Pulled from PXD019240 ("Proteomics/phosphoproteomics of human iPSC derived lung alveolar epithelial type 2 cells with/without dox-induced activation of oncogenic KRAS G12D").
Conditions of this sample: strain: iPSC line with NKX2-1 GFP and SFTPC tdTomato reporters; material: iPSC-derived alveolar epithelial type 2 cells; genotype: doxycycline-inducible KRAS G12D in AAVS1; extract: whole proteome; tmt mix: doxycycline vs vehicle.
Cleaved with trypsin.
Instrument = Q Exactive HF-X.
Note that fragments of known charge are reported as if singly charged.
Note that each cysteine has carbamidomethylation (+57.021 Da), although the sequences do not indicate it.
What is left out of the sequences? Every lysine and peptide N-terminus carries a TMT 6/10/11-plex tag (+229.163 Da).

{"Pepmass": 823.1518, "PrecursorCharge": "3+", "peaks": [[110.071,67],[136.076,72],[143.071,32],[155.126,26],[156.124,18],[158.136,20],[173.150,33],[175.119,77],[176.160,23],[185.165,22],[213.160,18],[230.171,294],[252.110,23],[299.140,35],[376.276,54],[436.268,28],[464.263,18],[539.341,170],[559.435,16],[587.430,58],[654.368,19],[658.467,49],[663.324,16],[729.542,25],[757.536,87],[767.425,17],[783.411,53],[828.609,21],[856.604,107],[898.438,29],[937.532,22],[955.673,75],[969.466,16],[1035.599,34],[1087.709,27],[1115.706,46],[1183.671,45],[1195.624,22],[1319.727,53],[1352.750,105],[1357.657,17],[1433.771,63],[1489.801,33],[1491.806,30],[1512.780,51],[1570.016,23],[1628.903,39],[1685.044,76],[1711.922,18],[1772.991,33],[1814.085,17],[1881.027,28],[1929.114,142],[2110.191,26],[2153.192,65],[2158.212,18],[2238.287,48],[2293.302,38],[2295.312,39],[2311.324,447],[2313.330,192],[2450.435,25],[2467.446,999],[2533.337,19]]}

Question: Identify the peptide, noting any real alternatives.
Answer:
1. KAVVVCPKDEDYK (0.99)

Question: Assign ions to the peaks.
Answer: 136.076 -> Imm-Y, 230.171 -> whole tag, 376.276 -> y1, 539.341 -> y2, 559.435 -> a1, 587.430 -> b1, 654.368 -> y3, 658.467 -> b2, 729.542 -> a3, 757.536 -> b3, 783.411 -> y4, 828.609 -> a4, 856.604 -> b4, 898.438 -> y5, 955.673 -> b5, 1087.709 -> a6, 1115.706 -> b6, 1352.750 -> y7, 1512.780 -> y8, 1570.016 -> b8, 1685.044 -> b9, 1814.085 -> b10, 1881.027 -> y12, 1929.114 -> b11, 2467.446 -> p

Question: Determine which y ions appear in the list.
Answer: y1, y2, y3, y4, y5, y7, y8 and y12.

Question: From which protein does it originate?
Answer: Heterogeneous nuclear ribonucleoprotein U (HNRNPU, Q00839), residues 602 to 614.

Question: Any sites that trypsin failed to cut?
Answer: 2, C-terminal to K1 and K8.